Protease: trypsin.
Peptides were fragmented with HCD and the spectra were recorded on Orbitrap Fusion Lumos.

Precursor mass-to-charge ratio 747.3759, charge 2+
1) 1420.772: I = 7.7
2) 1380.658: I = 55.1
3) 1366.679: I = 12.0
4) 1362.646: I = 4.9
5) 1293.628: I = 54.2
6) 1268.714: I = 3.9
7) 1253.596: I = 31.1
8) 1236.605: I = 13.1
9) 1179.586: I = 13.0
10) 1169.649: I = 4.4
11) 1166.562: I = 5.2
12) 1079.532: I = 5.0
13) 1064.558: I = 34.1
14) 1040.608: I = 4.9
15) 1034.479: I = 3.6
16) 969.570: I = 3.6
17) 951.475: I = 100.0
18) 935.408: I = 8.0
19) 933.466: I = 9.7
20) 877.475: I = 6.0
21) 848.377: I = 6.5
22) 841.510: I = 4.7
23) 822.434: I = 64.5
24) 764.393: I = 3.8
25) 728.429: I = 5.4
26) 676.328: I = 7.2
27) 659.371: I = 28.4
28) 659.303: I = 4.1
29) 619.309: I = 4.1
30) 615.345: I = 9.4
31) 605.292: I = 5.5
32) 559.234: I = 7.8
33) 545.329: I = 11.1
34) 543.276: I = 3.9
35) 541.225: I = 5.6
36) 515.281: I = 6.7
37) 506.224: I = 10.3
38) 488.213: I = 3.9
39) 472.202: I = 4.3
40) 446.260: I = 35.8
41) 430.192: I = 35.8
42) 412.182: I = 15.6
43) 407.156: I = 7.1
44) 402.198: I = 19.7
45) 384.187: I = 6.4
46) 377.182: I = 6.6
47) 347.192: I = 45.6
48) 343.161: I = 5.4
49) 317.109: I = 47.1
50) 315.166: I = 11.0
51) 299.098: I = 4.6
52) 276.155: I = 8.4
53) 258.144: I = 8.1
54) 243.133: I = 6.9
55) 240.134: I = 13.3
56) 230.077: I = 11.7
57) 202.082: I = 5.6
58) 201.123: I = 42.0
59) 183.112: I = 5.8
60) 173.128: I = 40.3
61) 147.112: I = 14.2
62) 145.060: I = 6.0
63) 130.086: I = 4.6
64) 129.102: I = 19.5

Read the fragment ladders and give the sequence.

Neutral precursor mass: 1492.737 Da, from m/z 747.3759 at charge 2+.

y ladder from the C-terminus, baseline water + proton = 19.018:
y1 147.112: +128.094 = K
y2 276.155: +129.043 = E
y3 347.192: +71.037 = A
y4 446.260: +99.068 = V
y5 545.329: +99.069 = V
y6 659.371: +114.042 = N
y7 822.434: +163.063 = Y
y8 951.475: +129.041 = E
y9 1064.558: +113.083 = L/I
y10 1179.586: +115.028 = D
y11 1236.605: +57.019 = G
y12 1293.628: +57.023 = G
y13 1380.658: +87.030 = S
Subtracting the last y ion from MH+: 113.09 = L/I

b series, N-terminal end first, starting from the mass of a proton (1.007):
b2 201.123: +200.116 = a gap that could be L/I + S, or T + V
b3 258.144: +57.021 = G
b4 315.166: +57.022 = G
b5 430.192: +115.026 = D
b6 543.276: +113.084 = L/I

The matching sequence is ISGGDIEYNVVAEK, which has a calculated mass of 1492.741 Da. Telling L from I takes more than these masses.

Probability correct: 99%
Annotation: 129.10 is y1-H2O, 130.09 is y1-NH3, 145.06 is internal-SG, 147.11 is y1, 173.13 is a2, 183.11 is b2-H2O, 201.12 is b2, 202.08 is internal-SGG, 230.08 is internal-GGD, 240.13 is b3-H2O, 243.13 is internal-IE, 258.14 is b3, 276.16 is y2, 315.17 is b4, 317.11 is internal-SGGD, 343.16 is internal-GGDI, 347.19 is y3, 377.18 is internal-YNV, 402.20 is a5, 407.16 is internal-EYN, 412.18 is b5-H2O, 430.19 is b5, 446.26 is y4, 506.22 is internal-EYNV, 515.28 is a6, 543.28 is b6, 545.33 is y5, 659.37 is y6, 822.43 is y7, 933.47 is y8-H2O, 951.48 is y8, 1064.56 is y9, 1179.59 is y10, 1236.61 is y11, 1293.63 is y12, 1362.65 is y13-H2O, 1380.66 is y13